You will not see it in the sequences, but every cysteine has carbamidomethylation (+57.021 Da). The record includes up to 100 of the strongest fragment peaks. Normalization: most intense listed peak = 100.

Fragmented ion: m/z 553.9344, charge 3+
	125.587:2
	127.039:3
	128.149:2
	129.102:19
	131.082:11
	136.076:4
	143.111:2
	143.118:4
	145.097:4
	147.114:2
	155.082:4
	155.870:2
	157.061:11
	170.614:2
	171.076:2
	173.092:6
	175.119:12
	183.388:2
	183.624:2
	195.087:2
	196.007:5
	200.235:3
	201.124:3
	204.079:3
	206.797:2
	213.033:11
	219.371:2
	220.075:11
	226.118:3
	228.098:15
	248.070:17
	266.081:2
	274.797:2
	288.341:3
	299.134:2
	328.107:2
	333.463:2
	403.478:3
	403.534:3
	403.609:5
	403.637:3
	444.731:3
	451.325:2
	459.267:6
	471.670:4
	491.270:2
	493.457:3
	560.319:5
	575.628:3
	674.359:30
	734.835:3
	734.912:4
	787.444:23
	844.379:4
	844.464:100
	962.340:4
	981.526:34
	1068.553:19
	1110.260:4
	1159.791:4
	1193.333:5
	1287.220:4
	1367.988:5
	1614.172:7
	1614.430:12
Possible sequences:
  SCATATSHGINTANVR, secure
Calculated monoisotopic mass: 1658.7795 Da
Mass error: +1.1 ppm
Bond coverage: 9 of 15
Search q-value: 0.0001
Annotation: {"175.119": "y1", "459.267": "y4", "560.319": "y5", "674.359": "y6", "787.444": "y7", "844.464": "y8", "981.526": "y9", "491.270": "y9^2", "1068.553": "y10", "248.070": "b2", "734.835": "b15-17^2", "220.075": "a2", "145.097": "internal AT-28", "155.082": "internal AT-18", "173.092": "internal AT", "195.087": "internal HG"}

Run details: Sample origin: Schistosoma mansoni. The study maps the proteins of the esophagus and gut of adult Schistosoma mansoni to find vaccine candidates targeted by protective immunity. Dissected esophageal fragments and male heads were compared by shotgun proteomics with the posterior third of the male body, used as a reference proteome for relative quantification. The sample: material: esophageal fragment; time: adult, 45 days after mouse infection. Peptides were produced with trypsin as the protease.